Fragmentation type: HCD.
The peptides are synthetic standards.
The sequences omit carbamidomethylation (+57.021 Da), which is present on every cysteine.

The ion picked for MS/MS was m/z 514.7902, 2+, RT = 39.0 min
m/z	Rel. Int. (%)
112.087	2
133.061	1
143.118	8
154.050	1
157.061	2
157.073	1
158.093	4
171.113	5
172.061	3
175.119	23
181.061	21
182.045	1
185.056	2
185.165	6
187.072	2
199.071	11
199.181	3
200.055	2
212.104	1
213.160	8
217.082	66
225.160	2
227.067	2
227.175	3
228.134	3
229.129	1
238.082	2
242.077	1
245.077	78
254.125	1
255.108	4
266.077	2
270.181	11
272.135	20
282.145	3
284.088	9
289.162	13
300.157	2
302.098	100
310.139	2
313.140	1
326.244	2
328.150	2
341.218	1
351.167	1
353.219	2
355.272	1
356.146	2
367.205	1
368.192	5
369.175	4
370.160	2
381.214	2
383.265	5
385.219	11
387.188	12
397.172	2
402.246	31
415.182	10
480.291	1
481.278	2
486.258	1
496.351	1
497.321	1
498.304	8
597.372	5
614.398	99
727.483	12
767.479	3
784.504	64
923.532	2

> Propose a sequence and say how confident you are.
DEGLVLLNR
Match confidence: very strong

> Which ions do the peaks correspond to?
175.12 is y1+, 289.16 is y2+, 402.25 is y3+, 614.40 is y5+, 727.48 is y6+, 784.50 is y7+, 245.08 is b2+, 302.10 is b3+, 415.18 is b4+, 158.09 is y1-NH3+, 272.14 is y2-NH3+, 385.22 is y3-NH3+, 497.32 is y4-H2O+, 498.30 is y4-NH3+, 597.37 is y5-NH3+, 767.48 is y7-NH3+, 227.07 is b2-H2O+, 284.09 is b3-H2O+, 397.17 is b4-H2O+, 217.08 is a2+, 387.19 is a4+, 143.12 is internal GL-CO, 171.11 is internal GL, 185.17 is internal LV-CO, 187.07 is internal EG, 199.18 is internal LL-CO, 213.16 is internal LV, 227.18 is internal LL, 228.13 is internal LN, 270.18 is internal GLV, 282.15 is internal EGL-H2O, 300.16 is internal EGL, 326.24 is internal LVL, 341.22 is internal LLN, 383.27 is internal GLVL, 112.09 is imm(R-NH3)

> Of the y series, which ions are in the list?
y1, y2, y3, y5, y6 and y7.